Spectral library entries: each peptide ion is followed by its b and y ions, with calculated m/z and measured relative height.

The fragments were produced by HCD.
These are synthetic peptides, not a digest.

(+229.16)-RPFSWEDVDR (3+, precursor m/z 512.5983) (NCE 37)
```
peak(574.290, 100.0) b7++
peak(175.119, 70.0) y1
peak(389.214, 38.0) y3
peak(681.338, 36.0) b9++
peak(633.284, 28.0) y5
peak(504.241, 24.0) y4
peak(516.777, 16.0) b6++
peak(819.363, 13.0) y6
peak(906.395, 10.0) y7
peak(1150.516, 7.0) y9
peak(193.639, 6.0) b1++
peak(290.146, 6.0) y2
peak(359.216, 6.0) b4++
peak(452.256, 6.0) b5++
peak(623.825, 5.0) b8++
peak(386.271, 4.0) b1
peak(1147.573, 3.0) b7
peak(315.700, 2.0) b3++
peak(717.424, 2.0) b4
peak(1053.464, 2.0) y8
peak(575.762, 1.0) y9++
peak(630.393, 1.0) b3
peak(903.504, 1.0) b5
peak(1032.546, 1.0) b6
```

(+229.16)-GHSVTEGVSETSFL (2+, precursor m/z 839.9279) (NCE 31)
```
peak(449.235, 100.0) b7++
peak(996.531, 65.0) b8
peak(498.769, 58.0) b8++
peak(542.285, 39.0) b9++
peak(606.807, 36.0) b10++
peak(683.325, 32.0) y6
peak(897.463, 32.0) b7
peak(279.170, 28.0) y2
peak(657.330, 25.0) b11++
peak(610.351, 24.0) b4
peak(1212.606, 22.0) b10
peak(711.399, 14.0) b5
peak(424.251, 12.0) b2
peak(511.283, 11.0) b3
peak(1083.563, 11.0) b9
peak(1313.653, 8.0) b11
```

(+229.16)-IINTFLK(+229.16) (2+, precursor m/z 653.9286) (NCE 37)
```
peak(343.254, 100.0) b1
peak(376.276, 64.0) y1
peak(964.603, 61.0) y6
peak(851.519, 49.0) y5
peak(456.338, 42.0) b2
peak(489.360, 36.0) y2
peak(636.428, 30.0) y3
peak(818.497, 30.0) b5
peak(570.381, 29.0) b3
peak(671.429, 28.0) b4
peak(737.476, 26.0) y4
peak(931.581, 20.0) b6
```

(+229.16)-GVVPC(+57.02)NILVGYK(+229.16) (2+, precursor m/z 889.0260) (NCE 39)
```
peak(386.260, 100.0) b2
peak(485.328, 87.0) b3
peak(596.361, 56.0) y3
peak(1292.723, 28.0) y9
peak(287.192, 27.0) b1
peak(376.276, 26.0) y1
peak(695.429, 26.0) y4
peak(808.513, 20.0) y5
peak(856.455, 20.0) b6
peak(539.339, 13.0) y2
peak(969.539, 13.0) b7
peak(1082.623, 11.0) b8
peak(1181.691, 8.0) b9
peak(742.412, 4.0) b5
peak(921.597, 4.0) y6
peak(1035.640, 4.0) y7
peak(1195.671, 3.0) y8
peak(1238.713, 3.0) b10
peak(1391.792, 3.0) y10
```

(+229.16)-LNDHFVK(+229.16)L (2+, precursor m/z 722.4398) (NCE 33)
```
peak(572.324, 100.0) b3
peak(872.556, 70.0) y5
peak(656.893, 51.0) b7++
peak(489.360, 29.0) y2
peak(588.428, 22.0) y3
peak(343.254, 21.0) b1
peak(709.383, 21.0) b4
peak(735.497, 21.0) y4
peak(856.451, 17.0) b5
peak(1101.625, 16.0) y7
peak(955.520, 14.0) b6
peak(457.297, 10.0) b2
peak(987.582, 6.0) y6
peak(551.316, 5.0) y7++
```

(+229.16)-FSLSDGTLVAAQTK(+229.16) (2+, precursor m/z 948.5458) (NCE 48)
```
peak(464.271, 100.0) b2
peak(377.239, 92.0) b1
peak(779.414, 61.0) b5
peak(376.276, 46.0) y1
peak(937.483, 42.0) b7
peak(477.323, 37.0) y2
peak(836.435, 31.0) b6
peak(577.355, 29.0) b3
peak(664.387, 19.0) b4
peak(1050.567, 16.0) b8
peak(605.382, 13.0) y3
peak(747.456, 11.0) y5
peak(676.419, 10.0) y4
peak(559.343, 7.0) y9++
peak(1149.635, 5.0) b9
peak(846.525, 3.0) y6
```

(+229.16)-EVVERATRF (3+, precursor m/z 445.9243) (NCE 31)
```
peak(458.281, 100.0) b2
peak(557.350, 54.5) b3
peak(494.272, 45.5) y4
peak(325.690, 27.3) y5++
peak(359.213, 27.3) b1
peak(489.280, 27.3) y8++
peak(686.392, 27.3) b4
peak(421.750, 18.2) b5++
peak(507.793, 18.2) b7++
peak(166.086, 9.1) y1
peak(423.235, 9.1) y3
```

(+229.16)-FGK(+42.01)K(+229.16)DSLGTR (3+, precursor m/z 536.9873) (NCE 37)
```
peak(538.829, 100.0) b5++
peak(533.304, 80.0) y5
peak(175.119, 40.0) y1
peak(582.345, 32.0) b6++
peak(616.862, 30.0) y9++
peak(717.922, 30.0) b9++
peak(667.398, 28.0) b8++
peak(638.887, 23.0) b7++
peak(377.239, 11.0) b1
peak(481.315, 11.0) b4++
peak(604.366, 5.0) b3
peak(333.188, 4.0) y3
peak(648.331, 4.0) y6
peak(446.272, 3.0) y4
peak(503.298, 3.0) y7++
peak(588.351, 3.0) y8++
```

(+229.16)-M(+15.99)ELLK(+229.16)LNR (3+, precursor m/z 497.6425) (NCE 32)
```
peak(175.119, 100.0) y1
peak(557.861, 100.0) y7++
peak(493.340, 50.0) y6++
peak(545.341, 50.0) b5++
peak(658.904, 50.0) b7++
```